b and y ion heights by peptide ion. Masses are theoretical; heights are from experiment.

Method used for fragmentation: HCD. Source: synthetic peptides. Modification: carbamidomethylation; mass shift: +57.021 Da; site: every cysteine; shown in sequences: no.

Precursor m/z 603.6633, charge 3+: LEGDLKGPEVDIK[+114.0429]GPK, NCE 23
243.134/23 (b2)
301.187/3 (y3)
415.182/2 (b4)
435.756/2 (y7^2)
470.243/1 (b9^2)
543.325/3 (y4)
577.290/4 (b11^2)
641.362/3 (y11^2)
656.409/2 (y5)
697.904/8 (y12^2)
754.901/2 (b13^2)
755.417/5 (y13^2)
771.436/5 (y6)
783.928/100 (y14^2)
848.449/31 (y15^2)
870.504/2 (y7)
939.478/2 (b9)
1096.600/1 (y9)
1153.621/4 (y10)

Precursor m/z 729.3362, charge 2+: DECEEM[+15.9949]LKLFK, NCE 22
147.113/30 (y1)
245.077/14 (b2)
294.181/40 (y2)
405.107/19 (b3)
407.265/36 (y3)
534.150/5 (b4)
535.360/14 (y4)
607.301/100 (y9^2)
648.444/5 (y5)
663.193/5 (b5)
671.823/57 (y10^2)
795.480/14 (y6)
810.228/11 (b6)
923.312/18 (b7)
924.522/23 (y7)
1051.407/6 (b8)
1053.565/18 (y8)
1164.491/24 (b9)
1213.596/17 (y9)
1311.560/24 (b10)

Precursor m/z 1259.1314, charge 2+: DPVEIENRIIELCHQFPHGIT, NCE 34
213.087/24 (b2)
312.155/33 (b3)
427.230/100 (y4)
441.198/56 (b4)
524.283/87 (y5)
554.282/10 (b5)
590.322/5 (b10^2)
654.843/14 (b11^2)
671.351/24 (y6)
683.325/7 (b6)
799.410/5 (y7)
859.930/15 (b14^2)
860.951/3 (y14^2)
923.959/26 (b15^2)
936.469/13 (y8)
953.469/10 (b8)
997.494/15 (b16^2)
1066.553/8 (b9)
1096.499/3 (y9)
1114.549/5 (b18^2)
1143.060/7 (b19^2)
1179.637/9 (b10)
1201.618/8 (y20^2)

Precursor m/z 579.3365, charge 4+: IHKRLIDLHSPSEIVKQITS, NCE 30
106.050/15 (y1)
207.098/23 (y2)
251.150/2 (b2)
268.177/14 (b4^2)
324.719/12 (b5^2)
376.233/4 (b9^3)
381.261/4 (b6^2)
405.244/8 (b10^3)
437.595/1 (b11^3)
438.774/7 (b7^2)
466.605/5 (b12^3)
509.619/11 (b13^3)
535.346/3 (b4)
547.314/6 (b14^3)
551.311/100 (y10^2)
563.846/17 (b9^2)
576.335/15 (y5)
580.337/3 (b15^3)
607.362/28 (b10^2)
623.035/1 (b16^3)
655.888/2 (b11^2)
665.721/8 (b17^3)
675.404/15 (y6)
699.404/5 (b12^2)
703.416/5 (b18^3)
737.099/2 (b19^3)
763.926/26 (b13^2)
777.412/1 (y14^2)
788.488/5 (y7)
820.468/16 (b14^2)
833.954/1 (y15^2)
870.002/15 (b15^2)
876.541/4 (b7)
917.530/6 (y8)
934.049/4 (b16^2)
989.625/1 (b8)
1004.562/5 (y9)
1101.615/3 (y10)